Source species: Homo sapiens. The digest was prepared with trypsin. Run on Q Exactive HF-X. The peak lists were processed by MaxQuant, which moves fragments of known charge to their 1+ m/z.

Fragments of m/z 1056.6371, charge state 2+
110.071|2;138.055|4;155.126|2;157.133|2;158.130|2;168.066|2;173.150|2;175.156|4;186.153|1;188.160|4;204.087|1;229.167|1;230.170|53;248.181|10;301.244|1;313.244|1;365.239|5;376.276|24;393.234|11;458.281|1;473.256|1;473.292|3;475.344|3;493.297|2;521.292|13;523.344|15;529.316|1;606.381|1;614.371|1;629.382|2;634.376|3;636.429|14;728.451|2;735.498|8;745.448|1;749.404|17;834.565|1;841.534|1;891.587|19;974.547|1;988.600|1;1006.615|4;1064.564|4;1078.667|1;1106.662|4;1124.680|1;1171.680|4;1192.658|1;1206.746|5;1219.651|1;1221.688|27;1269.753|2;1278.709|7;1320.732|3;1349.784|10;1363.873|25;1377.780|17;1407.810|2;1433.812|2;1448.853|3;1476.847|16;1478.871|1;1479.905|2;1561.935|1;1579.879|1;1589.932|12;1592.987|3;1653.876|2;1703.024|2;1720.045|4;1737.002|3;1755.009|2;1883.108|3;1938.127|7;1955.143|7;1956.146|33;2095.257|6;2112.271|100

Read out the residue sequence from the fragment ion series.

Since the precursor at m/z 1056.6371 has charge 2+, its neutral mass is 2111.260 Da.

The y series goes from the C-terminus, and its starting value is water plus a proton (19.018):
y1 376.276: +357.258 = K(+229.16)
y2 523.344: +147.068 = F
y3 636.429: +113.085 = L/I
y4 735.498: +99.069 = V
y5 834.565: +99.067 = V
y6 891.587: +57.022 = G
y7 1006.615: +115.028 = D
y8 1363.873: +357.258 = K(+229.16)
y ion 1720.045: +356.172 = an open gap
Mass difference, last y ion to MH+: 392.22 = Y with the terminal +229.16

In the b series, reading runs from the N-terminus and begins at a proton (1.007):
b1 393.234: +392.227 = Y with the terminal +229.16
b2 521.292: +128.058 = Q
b3 634.376: +113.084 = L/I
b4 749.404: +115.028 = D
b5 1106.662: +357.258 = K(+229.16)
b6 1221.688: +115.026 = D
b7 1278.709: +57.021 = G
b8 1377.780: +99.071 = V
b9 1476.847: +99.067 = V
b10 1589.932: +113.085 = L/I
b11 1737.002: +147.070 = F
The whole peptide (MH+ - H2O) lies 357.25 above the last b ion, matching K(+229.16)

The matching sequence is [+229.1629]-YQLDK[+229.1629]DGVVLFK[+229.1629], which has a calculated mass of 2111.260 Da. Telling L from I takes more than these masses.

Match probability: 99%
Fragment annotation:
| m/z | ion |
|---|---|
| 376.276 | y1 +K[+229.1629] |
| 523.344 | y2 +F |
| 636.429 | y3 +L |
| 735.498 | y4 +V |
| 834.565 | y5 +V |
| 891.587 | y6 +G |
| 1006.615 | y7 +D |
| 1363.873 | y8 +K[+229.1629] |
| 1720.045 | y11 +QLD |
| 393.234 | b1 +[+229.1629]-Y |
| 521.292 | b2 +Q |
| 634.376 | b3 +L |
| 749.404 | b4 +D |
| 1106.662 | b5 +K[+229.1629] |
| 1221.688 | b6 +D |
| 1278.709 | b7 +G |
| 1377.780 | b8 +V |
| 1476.847 | b9 +V |
| 1589.932 | b10 +L |
| 1737.002 | b11 +F |
| 988.600 | y7-H2O |
| 1703.024 | y11-NH3 |
| 365.239 | a1 |
| 493.297 | a2 |
| 606.381 | a3 |
| 1078.667 | a5 |
| 1349.784 | a8 |
| 1448.853 | a9 |
| 1561.935 | a10 |
| 2112.271 | parent |
| 473.292 | internal-DK[+229.1629] |
| 629.382 | internal-K[+229.1629]DGV |
| 230.170 | tag ion |